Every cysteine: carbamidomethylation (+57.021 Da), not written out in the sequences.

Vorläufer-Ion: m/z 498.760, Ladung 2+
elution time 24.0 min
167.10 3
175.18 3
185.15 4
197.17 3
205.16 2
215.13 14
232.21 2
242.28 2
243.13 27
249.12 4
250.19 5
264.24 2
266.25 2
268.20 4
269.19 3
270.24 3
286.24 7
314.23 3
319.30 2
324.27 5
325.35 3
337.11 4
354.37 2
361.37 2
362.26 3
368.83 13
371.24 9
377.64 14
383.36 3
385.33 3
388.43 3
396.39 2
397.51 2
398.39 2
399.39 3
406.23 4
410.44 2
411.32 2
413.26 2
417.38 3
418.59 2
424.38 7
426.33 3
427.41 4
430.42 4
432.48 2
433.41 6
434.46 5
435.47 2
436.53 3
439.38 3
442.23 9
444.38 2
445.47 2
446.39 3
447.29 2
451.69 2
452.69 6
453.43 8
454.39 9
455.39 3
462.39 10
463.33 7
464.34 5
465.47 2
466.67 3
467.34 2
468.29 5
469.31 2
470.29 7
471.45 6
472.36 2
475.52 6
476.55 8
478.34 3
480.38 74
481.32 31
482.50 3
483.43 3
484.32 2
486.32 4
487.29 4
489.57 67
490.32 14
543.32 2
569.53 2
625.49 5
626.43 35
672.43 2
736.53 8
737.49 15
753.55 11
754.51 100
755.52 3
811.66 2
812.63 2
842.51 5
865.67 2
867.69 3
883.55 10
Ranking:
1) IEQGDEVAK[Label:13C(6)15N(2)]	confident, 99%
PTMs: a heavy SILAC label on K9
Share of listed intensity explained: 47%
Bond coverage: 6 of 8
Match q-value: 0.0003
Source protein: RNA polymerase sigma factor SigA (sigA, P0A0I8)
Protein's organism: Staphylococcus aureus
Precursor neutral mass: 995.505 Da
Fragment annotation: 325.35 y3+, 454.39 y4+, 626.43 y6+, 754.51 y7+, 377.64 y7++, 883.55 y8+, 442.23 y8++, 243.13 b2+, 371.24 b3+, 543.32 b5+, 672.43 b6+, 842.51 b8+, 737.49 y7-NH3+, 368.83 y7-H2O++, 411.32 b4-NH3+, 753.55 b7-H2O+, 215.13 a2+, 489.57 prec-H2O++, 455.39 y4+ iso1, 755.52 y7+ iso1

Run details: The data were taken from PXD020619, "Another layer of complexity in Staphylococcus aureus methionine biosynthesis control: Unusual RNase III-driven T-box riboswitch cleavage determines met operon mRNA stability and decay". The sample under study is from Staphylococcus aureus subsp. aureus str. Newman. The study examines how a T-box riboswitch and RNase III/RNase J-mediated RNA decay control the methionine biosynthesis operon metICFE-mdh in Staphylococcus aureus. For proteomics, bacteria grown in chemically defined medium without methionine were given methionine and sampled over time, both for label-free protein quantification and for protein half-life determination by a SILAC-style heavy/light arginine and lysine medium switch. Proteins were subjected to digestion with trypsin. The data were collected using CID fragmentation. Expect fragment mass errors of up to 0.5 m/z.